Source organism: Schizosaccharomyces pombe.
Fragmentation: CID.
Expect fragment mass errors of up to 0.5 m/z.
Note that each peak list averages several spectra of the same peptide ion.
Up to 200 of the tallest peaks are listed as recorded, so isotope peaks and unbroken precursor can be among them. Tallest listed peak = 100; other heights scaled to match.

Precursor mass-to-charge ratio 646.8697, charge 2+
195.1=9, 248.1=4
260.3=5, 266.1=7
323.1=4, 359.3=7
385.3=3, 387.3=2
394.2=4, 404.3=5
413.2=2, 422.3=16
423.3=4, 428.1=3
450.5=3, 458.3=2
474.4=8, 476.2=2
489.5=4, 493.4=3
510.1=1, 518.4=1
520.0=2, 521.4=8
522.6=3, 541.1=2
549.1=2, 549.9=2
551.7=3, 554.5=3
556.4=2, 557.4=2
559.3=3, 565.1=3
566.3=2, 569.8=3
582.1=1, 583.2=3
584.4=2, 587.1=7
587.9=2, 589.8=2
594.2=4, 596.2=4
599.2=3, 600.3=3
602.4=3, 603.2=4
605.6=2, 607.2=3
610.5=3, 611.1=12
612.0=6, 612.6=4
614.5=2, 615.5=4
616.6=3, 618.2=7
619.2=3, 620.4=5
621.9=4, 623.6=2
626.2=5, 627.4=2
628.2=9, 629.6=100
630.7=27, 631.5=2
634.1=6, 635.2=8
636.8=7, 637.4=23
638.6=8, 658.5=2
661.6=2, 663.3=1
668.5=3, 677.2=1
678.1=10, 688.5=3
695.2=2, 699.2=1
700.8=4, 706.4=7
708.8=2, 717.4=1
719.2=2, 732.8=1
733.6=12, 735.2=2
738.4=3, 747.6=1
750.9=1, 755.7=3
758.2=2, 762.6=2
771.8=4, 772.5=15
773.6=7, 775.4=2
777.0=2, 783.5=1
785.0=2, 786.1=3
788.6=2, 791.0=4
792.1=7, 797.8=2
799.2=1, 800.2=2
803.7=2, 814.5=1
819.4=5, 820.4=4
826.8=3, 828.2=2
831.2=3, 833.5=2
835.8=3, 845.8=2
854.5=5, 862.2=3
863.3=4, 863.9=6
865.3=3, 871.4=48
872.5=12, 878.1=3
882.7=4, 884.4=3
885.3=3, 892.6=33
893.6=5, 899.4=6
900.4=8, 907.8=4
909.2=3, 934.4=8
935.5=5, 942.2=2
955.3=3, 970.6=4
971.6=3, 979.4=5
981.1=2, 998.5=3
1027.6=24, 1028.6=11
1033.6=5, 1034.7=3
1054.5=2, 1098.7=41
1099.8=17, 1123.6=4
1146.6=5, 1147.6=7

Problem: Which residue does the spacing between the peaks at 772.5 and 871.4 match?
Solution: Gap: 98.9 | Match: valine (V) | Residue mass: 99.1

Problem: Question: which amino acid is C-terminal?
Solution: Lysine, symbol K.

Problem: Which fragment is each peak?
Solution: 871.4: y8 | 1098.7: y11 | 1027.6: y10 | 1099.8: y11 iso1 | 422.3: b5 | 772.5: y7 | 872.5: y8 iso1 | 1028.6: y10 iso1 | 195.1: b2 | 635.2: b7 | 934.4: b10 | 474.4: y4 | 521.4: b6 | 359.3: y3 | 706.4: b8 | 773.6: y7 iso1 | 266.1: b3 | 1146.6: b12 | 260.3: y2 | 1033.6: b11 | 404.3: b5-H2O | 935.5: b10 iso1 | 819.4: b9 | 423.3: b5 iso1 | 248.1: b3-H2O | 323.1: b4 | 970.6: y9 | 522.6: b6 iso1 | 971.6: y9 iso1 | 1034.7: b11 iso1

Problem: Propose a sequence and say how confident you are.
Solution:
1. GHAGVVNALDVLK, 0.99